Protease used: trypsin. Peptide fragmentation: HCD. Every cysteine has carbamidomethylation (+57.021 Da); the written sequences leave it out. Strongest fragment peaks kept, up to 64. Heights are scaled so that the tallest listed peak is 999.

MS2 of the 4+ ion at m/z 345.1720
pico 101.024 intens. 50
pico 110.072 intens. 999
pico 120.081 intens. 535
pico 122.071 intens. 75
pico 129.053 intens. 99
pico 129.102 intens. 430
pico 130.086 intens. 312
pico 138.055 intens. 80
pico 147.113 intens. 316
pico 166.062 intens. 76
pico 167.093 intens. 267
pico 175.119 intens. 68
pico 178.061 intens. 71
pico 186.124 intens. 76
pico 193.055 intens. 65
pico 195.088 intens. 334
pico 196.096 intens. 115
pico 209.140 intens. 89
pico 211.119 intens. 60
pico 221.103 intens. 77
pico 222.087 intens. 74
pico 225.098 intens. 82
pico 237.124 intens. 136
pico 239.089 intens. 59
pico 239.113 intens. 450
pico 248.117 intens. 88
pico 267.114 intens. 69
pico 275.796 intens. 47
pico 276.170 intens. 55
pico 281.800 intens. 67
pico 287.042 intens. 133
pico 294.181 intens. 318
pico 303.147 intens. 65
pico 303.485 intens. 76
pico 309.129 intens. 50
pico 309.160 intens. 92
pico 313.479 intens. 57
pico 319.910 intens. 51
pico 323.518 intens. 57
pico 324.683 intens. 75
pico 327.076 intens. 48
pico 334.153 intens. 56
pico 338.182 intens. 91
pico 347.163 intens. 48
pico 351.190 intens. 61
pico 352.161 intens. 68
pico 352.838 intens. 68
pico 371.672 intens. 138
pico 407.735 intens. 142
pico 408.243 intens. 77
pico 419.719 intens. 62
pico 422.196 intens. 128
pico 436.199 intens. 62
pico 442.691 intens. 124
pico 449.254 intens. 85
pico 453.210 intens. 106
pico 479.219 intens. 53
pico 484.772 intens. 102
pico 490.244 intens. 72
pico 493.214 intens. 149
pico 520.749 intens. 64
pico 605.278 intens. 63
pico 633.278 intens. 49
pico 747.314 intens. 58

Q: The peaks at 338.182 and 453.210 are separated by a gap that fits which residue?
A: That is a gap of 115.028, so it matches aspartate (D) (residue mass 115.027).

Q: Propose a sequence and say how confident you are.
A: THVDSHGHNVFK, probability 0.99

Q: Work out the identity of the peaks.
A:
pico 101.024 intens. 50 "none"
pico 110.072 intens. 999 "imm. H"
pico 120.081 intens. 535 "imm. F"
pico 122.071 intens. 75 "none"
pico 129.053 intens. 99 "none"
pico 129.102 intens. 430 "y1-H2O"
pico 130.086 intens. 312 "y1-NH3"
pico 138.055 intens. 80 "none"
pico 147.113 intens. 316 "y1"
pico 166.062 intens. 76 "none"
pico 167.093 intens. 267 "int. HG-CO"
pico 175.119 intens. 68 "none"
pico 178.061 intens. 71 "none"
pico 186.124 intens. 76 "none"
pico 193.055 intens. 65 "none"
pico 195.088 intens. 334 "int. HG"
pico 196.096 intens. 115 "none"
pico 209.140 intens. 89 "none"
pico 211.119 intens. 60 "a2"
pico 221.103 intens. 77 "b2-H2O"
pico 222.087 intens. 74 "none"
pico 225.098 intens. 82 "int. SH"
pico 237.124 intens. 136 "none"
pico 239.089 intens. 59 "none"
pico 239.113 intens. 450 "b2"
pico 248.117 intens. 88 "none"
pico 267.114 intens. 69 "none"
pico 275.796 intens. 47 "none"
pico 276.170 intens. 55 "y2-H2O"
pico 281.800 intens. 67 "none"
pico 287.042 intens. 133 "none"
pico 294.181 intens. 318 "y2"
pico 303.147 intens. 65 "none"
pico 303.485 intens. 76 "none"
pico 309.129 intens. 50 "int. GHN"
pico 309.160 intens. 92 "y8³⁺"
pico 313.479 intens. 57 "none"
pico 319.910 intens. 51 "y11⁴⁺"
pico 323.518 intens. 57 "none"
pico 324.683 intens. 75 "none"
pico 327.076 intens. 48 "none"
pico 334.153 intens. 56 "none"
pico 338.182 intens. 91 "b3"
pico 347.163 intens. 48 "none"
pico 351.190 intens. 61 "y6²⁺"
pico 352.161 intens. 68 "int. HVD"
pico 352.838 intens. 68 "none"
pico 371.672 intens. 138 "none"
pico 407.735 intens. 142 "none"
pico 408.243 intens. 77 "none"
pico 419.719 intens. 62 "y7²⁺"
pico 422.196 intens. 128 "none"
pico 436.199 intens. 62 "none"
pico 442.691 intens. 124 "none"
pico 449.254 intens. 85 "none"
pico 453.210 intens. 106 "b4"
pico 479.219 intens. 53 "none"
pico 484.772 intens. 102 "none"
pico 490.244 intens. 72 "none"
pico 493.214 intens. 149 "b9²⁺"
pico 520.749 intens. 64 "y9²⁺"
pico 605.278 intens. 63 "none"
pico 633.278 intens. 49 "none"
pico 747.314 intens. 58 "none"